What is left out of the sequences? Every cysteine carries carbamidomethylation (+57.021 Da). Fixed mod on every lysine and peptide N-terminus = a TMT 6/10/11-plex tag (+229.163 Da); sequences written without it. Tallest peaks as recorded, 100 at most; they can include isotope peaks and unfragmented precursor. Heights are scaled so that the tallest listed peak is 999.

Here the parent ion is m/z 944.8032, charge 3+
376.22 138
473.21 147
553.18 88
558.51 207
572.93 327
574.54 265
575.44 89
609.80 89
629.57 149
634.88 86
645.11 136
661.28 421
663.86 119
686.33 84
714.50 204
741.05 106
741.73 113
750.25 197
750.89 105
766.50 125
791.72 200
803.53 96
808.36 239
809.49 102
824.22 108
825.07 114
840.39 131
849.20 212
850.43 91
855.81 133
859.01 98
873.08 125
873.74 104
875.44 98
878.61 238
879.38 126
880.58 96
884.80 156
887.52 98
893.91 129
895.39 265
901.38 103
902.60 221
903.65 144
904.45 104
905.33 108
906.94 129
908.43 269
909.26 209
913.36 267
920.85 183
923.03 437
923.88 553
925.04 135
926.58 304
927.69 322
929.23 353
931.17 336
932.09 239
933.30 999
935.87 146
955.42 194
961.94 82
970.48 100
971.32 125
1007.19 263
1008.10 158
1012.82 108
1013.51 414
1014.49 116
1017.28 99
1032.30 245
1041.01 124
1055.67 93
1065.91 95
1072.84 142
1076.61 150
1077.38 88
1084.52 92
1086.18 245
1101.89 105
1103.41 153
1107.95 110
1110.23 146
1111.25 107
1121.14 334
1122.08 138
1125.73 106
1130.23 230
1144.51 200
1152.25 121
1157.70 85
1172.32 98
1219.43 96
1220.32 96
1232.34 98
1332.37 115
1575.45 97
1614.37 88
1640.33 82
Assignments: y1 +K 376.22; y4 +SPT 661.28; y5 +F 808.36; y6 +F 955.42; y14++ 913.36; b8 1144.51; b8++ 572.93; b10++ +IN 686.33; b12++ +GA 750.25; b16++ 1012.82; b18++ +FS 1130.23; b18-H2O++ 1121.14; y5 M+1 809.49
Assignment: GCCTIADHINGATNYFFSPTK
Confidence in the match: almost certain
PTMs: only the fixed ones
Elemental formula: C119[13C]8H192N30[15N]2O37S2
Calculated mass: 2831.3777 Da
Share of listed intensity explained: 16%
Cleavages seen: 9 of 20
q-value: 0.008
Species: Mus musculus
Observed mass: 2831.388 Da
Stretches of unproven order: G1-D7, I9-N10, G11-A12, T13-Y15, P19-T20

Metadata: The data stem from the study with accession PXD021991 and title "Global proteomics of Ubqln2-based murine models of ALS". The study covers Homo sapiens and Mus musculus. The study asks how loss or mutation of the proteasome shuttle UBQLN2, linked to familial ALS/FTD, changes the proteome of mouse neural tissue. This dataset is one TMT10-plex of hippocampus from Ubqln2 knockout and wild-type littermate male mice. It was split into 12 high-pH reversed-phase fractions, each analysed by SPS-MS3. Sample conditions: material: hippocampus; tmt channels: Ubqln2 knockout and wild type littermates mixed; method: TMT10-plex SPS-MS3, Orbitrap Fusion; fraction: 7. Protease used: trypsin. Method used for fragmentation: CID. Fragments were measured at unit resolution, so match them within 0.5 m/z.